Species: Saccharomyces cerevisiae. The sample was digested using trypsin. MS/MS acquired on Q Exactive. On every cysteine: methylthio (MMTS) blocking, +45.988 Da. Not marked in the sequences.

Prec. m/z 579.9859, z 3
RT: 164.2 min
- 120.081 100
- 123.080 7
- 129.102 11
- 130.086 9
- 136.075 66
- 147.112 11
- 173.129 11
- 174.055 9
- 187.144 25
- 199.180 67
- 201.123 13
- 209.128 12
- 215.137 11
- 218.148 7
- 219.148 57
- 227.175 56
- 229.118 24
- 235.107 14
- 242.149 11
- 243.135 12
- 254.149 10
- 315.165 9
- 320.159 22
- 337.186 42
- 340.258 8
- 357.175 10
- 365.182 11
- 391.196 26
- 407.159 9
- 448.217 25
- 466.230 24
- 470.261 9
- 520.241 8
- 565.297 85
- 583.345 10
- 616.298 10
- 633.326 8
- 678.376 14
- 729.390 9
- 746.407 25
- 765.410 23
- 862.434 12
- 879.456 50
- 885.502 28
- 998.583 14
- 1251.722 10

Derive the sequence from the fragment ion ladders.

A precursor at m/z 579.9859 with charge 3+ means a neutral mass of 1736.936 Da.

y series from the C-terminal end, starting value H2O + H+ (19.018):
y1 147.112: +128.094 = K
y2 337.186: +190.074 = W(+3.99)
y3 466.230: +129.044 = E
y4 565.297: +99.067 = V
y5 678.376: +113.079 = L/I
y6 765.410: +87.034 = S
y7 879.456: +114.046 = N
The gap from the last y ion to the whole peptide (MH+) is 858.49, which corresponds to residues not identified by this step

b series, read from the N-terminus, starting from a proton (1.007):
b2 227.175: +226.168 = a gap consistent with L/I + L/I
b3 340.258: +113.083 = L/I
b5 583.345: +243.087 = maybe D + Q, or E + N, or G + W; order not shown
b6 746.407: +163.062 = Y

The complement of y 879.456 lies 113.09 from b 746.407: L/I

What the steps support is [gap 226.168]L[gap 243.087]YLNSLVEW(kyn)K; they leave the rest open. L = Leu or Ile.

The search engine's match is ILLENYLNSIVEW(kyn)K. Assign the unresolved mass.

IL weighs 226.168, for the gap of 226.168.
EN weighs 243.086, for the gap of 243.087.
The whole peptide comes to 1736.935 Da, against 1736.936 measured.

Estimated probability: 90%
Peak identities: 147.112 -> y1; 337.186 -> y2; 466.230 -> y3; 565.297 -> y4; 678.376 -> y5; 765.410 -> y6; 879.456 -> y7; 227.175 -> b2; 340.258 -> b3; 583.345 -> b5; 746.407 -> b6; 129.102 -> y1-H2O; 130.086 -> y1-NH3; 320.159 -> y2-NH3; 448.217 -> y3-H2O; 862.434 -> y7-NH3; 199.180 -> a2; 173.129 -> int. SI-CO; 201.123 -> int. SI; 215.137 -> int. LE-CO; 229.118 -> int. VE; 243.135 -> int. LE; 315.165 -> int. LNS; 357.175 -> int. LEN; 391.196 -> int. NYL; 407.159 -> int. ENY; 470.261 -> int. LLEN; 520.241 -> int. LENY; 136.075 -> imm Y